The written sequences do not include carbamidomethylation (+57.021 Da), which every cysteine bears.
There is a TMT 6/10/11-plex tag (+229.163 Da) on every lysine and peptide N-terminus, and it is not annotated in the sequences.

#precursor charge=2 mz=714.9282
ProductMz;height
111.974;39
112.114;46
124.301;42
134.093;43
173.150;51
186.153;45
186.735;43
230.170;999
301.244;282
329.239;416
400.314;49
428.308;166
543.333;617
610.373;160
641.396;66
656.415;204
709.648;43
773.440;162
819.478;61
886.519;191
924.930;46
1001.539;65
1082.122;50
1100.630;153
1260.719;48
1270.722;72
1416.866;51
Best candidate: VVDIYSKF
Probability correct: 99%
PTMs: only the fixed ones | Share of listed intensity explained: 84% | Bonds covered: 5 of 7 | Observed mass: 1427.842 Da
Explained peaks: intact tag = 230.17, a1 = 301.24, b1 = 329.24, a2 = 400.31, b2 = 428.31, b3 = 543.33, y3 = 610.37, b4 = 656.42, y4 = 773.44, b5 = 819.48, y5 = 886.52, y6 = 1001.54, y7 = 1100.63

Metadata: The sample comes from Homo sapiens. Conditions of this sample: material: lysate mix of HEK293, K-562, HepG2 cells and placenta; method: kinobeads pull-down, TMT labelled. Digestion was done with trypsin.